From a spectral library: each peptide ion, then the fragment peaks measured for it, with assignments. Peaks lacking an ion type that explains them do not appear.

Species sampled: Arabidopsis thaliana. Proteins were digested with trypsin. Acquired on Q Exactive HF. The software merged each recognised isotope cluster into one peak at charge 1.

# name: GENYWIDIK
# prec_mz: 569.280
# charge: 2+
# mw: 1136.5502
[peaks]
129.102|31 <y1-H2O+>
136.076|100 <imm Y>
147.113|34 <y1+>
159.076|37 <a2+>
159.092|98 <imm W>
187.071|30 <b2+>
260.196|31 <y2+>
375.225|24 <y3+>
674.379|31 <y5+>
951.488|40 <y7+>
//
Chance of being right: 0.99

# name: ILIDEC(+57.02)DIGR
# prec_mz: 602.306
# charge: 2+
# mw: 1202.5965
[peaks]
84.045|6 <imm E-H2O>
86.097|100 <imm L/I>
175.119|16 <y1+>
199.181|39 <a2+>
227.176|28 <b2+>
749.320|9 <y6+>
864.351|28 <y7+>
977.436|38 <y8+>
1090.518|7 <y9+>
//
Chance of being right: 0.99

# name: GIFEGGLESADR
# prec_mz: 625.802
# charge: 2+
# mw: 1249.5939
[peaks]
102.055|3 <imm E>
120.081|79 <imm F>
143.118|39 <a2+>
171.113|19 <b2+>
175.120|18 <y1+>
249.123|26 <int. FE-CO>
277.118|35 <int. FE>
290.146|3 <y2+>
318.182|18 <b3+>
334.139|7 <int. FEG>
448.215|17 <y4+>
577.257|22 <y5+>
690.340|9 <y6+>
747.364|21 <y7+>
804.385|100 <y8+>
915.418|8 <y9-H2O+>
933.427|48 <y9+>
1062.490|4 <y10-H2O+>
1080.494|37 <y10+>
//
Chance of being right: 0.99

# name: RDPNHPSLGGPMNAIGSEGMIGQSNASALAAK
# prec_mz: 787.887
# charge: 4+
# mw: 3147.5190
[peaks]
218.150|4 <y2+>
272.135|9 <b2+>
289.187|7 <y3+>
331.125|4 <int. GSEG>
402.271|4 <y4+>
458.550|4 <b13+++>
473.309|4 <y5+>
560.341|7 <y6+>
620.290|15 <b5+>
745.421|9 <y8+>
832.454|24 <y9+>
917.451|4 <b8+>
960.512|12 <y10+>
1000.509|5 <y11-NH3+>
1001.474|5 <b31+++>
1017.532|62 <y11+>
1031.503|8 <b10+>
1130.618|22 <y12+>
1318.677|7 <y14+>
1373.638|28 <b13+>
1416.686|6 <a14+>
1444.675|96 <b14+>
1529.766|5 <a15+>
1557.759|53 <b15+>
1591.785|4 <y17+>
1614.781|24 <b16+>
1683.804|12 <b17-H2O+>
1701.814|10 <b17+>
1812.850|12 <b18-H2O+>
1830.853|11 <b18+>
1869.859|18 <b19-H2O+>
1887.877|100 <b19+>
1990.919|15 <a20+>
2018.917|56 <b20+>
2132.002|12 <b21+>
2189.028|7 <b22+>
2317.079|4 <b23+>
2589.180|5 <b26+>
//
Chance of being right: 0.99